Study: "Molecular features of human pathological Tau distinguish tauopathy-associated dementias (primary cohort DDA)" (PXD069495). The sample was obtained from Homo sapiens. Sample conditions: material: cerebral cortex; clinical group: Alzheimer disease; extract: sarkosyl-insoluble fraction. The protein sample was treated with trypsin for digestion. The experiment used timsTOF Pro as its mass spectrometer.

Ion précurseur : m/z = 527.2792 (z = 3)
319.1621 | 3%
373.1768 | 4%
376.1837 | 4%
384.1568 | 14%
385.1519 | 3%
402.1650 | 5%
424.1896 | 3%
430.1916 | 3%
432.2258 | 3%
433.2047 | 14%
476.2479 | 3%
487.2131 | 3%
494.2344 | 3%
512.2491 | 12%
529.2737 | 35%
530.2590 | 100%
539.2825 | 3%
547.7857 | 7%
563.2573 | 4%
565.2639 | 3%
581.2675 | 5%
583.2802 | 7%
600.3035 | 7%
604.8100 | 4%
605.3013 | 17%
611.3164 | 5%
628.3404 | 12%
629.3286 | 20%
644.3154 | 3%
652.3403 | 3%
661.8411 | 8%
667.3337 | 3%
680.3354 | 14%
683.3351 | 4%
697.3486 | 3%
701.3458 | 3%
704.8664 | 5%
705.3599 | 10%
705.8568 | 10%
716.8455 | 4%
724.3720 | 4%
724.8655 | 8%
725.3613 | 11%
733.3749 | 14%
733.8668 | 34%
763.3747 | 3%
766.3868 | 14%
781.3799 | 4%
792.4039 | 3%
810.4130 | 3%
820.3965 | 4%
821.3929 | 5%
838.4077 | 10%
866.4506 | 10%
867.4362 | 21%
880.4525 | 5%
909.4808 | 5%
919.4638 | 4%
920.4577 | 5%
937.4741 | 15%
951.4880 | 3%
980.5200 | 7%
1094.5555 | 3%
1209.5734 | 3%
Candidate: IGSLDNITHVPGGGN[+0.9840]K
Match probability: 95%
Alternative assignments: none close
Modified residues: deamidation on N15
Molecular formula: C67H110N20O24
Mass error: +9.9 ppm
Explained intensity: 55%
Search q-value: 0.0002
Protein: Microtubule-associated protein tau (MAPT, P10636)
Position in protein: 671-686
Organism: Homo sapiens
Measured neutral mass: 1578.816 Da
Order not shown by the fragments: G14-K16
Ion assignments: y6+ at 530.2590, y15++ at 733.8668, y9+ at 867.4362, y7+ at 629.3286, y12++ at 605.3013, y5+ at 433.2047, y8+ at 766.3868, y15-NH3++ at 725.3613, y14++ 13C at 705.8568, y14++ at 705.3599, y13++ at 661.8411, y15-H2O++ at 724.8655, y11++ at 547.7857, b6+ at 600.3035, y10+ at 980.5200, b6-NH3+ at 583.2802, y4+ at 376.1837, y3+ at 319.1621, int(SLDN) at 430.1916, b9+ at 951.4880, b9++ at 476.2479, y11+ at 1094.5555